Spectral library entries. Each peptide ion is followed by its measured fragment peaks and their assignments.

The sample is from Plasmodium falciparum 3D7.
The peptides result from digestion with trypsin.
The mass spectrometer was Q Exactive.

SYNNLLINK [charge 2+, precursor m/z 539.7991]
120.079 7
129.102 15 y1-H2O+
130.086 7 y1-NH3+
136.076 25 Imm-Y
147.113 11 y1+
159.092 3
167.056 7
173.129 15
175.120 8
178.086 8
183.149 3
186.124 3
199.180 32
200.140 8
201.124 7
223.108 100 a2+
226.118 4
227.176 12
228.135 4
229.094 10
235.118 3
244.130 8 y2-NH3+
251.103 11 b2+
261.155 31 y2+
278.114 6
299.060 18
302.061 17
325.150 3
326.171 4
338.199 8
341.219 3 NLL internal
342.178 16 NNL internal
346.974 3
347.202 4
358.216 12
361.026 4
371.156 3
374.239 20 y3+
418.035 7
434.168 4
444.692 11
455.263 10 NNLL internal
459.268 13
464.238 3
487.325 14 y4+
499.737 5
500.225 3
508.741 10
558.217 3
558.295 3
565.721 3
572.351 11
592.274 3 b5+
599.115 29
600.407 4 y5+
601.111 39
675.373 3
714.448 8 y6+
737.352 10
811.477 5 y7-NH3+
828.494 45 y7+
833.061 10
852.371 44
965.453 5
Estimated confidence: 99%

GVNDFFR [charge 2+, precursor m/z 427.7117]
120.076 6
129.102 76 a2+
147.113 1
157.097 18 b2+
175.119 17 y1+
184.072 1
190.098 1
202.082 2 ND-CO internal
203.128 5
230.077 5 ND internal
267.148 2
288.202 2
299.102 1
302.629 2
305.161 5 y2-NH3+
322.187 14 y2+
377.145 7 NDF internal
401.287 3
434.217 1
452.230 1 y3-NH3+
469.255 46 y3+
567.259 1 y4-NH3+
584.283 21 y4+
586.354 1
603.358 3
604.364 6
664.273 10
680.315 1
681.297 23 y5-NH3+
698.326 100 y5+
709.305 1
Estimated confidence: 99%